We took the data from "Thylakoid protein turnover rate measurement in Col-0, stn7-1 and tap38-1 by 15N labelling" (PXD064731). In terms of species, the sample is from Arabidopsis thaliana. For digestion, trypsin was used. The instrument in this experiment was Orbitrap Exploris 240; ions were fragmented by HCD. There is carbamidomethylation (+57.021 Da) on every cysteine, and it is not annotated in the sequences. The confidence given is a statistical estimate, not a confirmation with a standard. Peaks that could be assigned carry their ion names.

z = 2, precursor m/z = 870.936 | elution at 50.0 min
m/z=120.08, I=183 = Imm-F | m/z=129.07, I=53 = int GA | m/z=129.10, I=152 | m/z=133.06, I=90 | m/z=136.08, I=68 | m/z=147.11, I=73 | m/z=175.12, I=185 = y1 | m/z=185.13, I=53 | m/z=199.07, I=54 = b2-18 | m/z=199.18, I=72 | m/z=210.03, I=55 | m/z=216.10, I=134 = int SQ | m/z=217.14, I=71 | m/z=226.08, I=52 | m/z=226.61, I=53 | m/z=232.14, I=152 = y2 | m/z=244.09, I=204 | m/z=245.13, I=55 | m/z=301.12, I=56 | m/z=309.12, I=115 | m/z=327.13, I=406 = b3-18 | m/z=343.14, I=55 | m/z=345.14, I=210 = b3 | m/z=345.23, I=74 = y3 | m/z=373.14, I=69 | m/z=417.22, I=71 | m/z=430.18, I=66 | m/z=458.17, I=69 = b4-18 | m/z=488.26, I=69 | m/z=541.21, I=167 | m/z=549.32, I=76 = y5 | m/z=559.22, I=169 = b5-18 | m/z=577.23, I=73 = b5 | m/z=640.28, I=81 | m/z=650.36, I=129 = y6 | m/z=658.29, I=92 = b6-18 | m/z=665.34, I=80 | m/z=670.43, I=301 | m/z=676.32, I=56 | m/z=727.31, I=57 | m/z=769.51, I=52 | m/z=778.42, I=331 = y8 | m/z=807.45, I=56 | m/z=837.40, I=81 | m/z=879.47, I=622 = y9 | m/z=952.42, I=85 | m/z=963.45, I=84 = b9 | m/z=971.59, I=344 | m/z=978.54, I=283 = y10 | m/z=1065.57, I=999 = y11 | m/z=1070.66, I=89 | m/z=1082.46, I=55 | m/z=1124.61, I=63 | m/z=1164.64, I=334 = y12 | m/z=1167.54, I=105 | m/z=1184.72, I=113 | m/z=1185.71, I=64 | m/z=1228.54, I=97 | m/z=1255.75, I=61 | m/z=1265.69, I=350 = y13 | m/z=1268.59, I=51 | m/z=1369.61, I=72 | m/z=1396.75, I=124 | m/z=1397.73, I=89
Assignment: ESQMTVSVTGATGFIGR
Assignment confidence: 0.99
Modified residues: none
Formula: C73H121N21O26S
Calculated mass: 1739.8512 Da
Backbone bonds with an ion: 12 of 16
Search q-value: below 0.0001
Order taken from the database: E1-Q3, G10-A11, G13-F14
Apparently also in the isolation window: LAGQDANVTTVPVSVLR, charge 2, m/z 870.49; its peaks: b2 185.13, y6 670.43, y9 971.59, y10 1070.66, y12 1255.75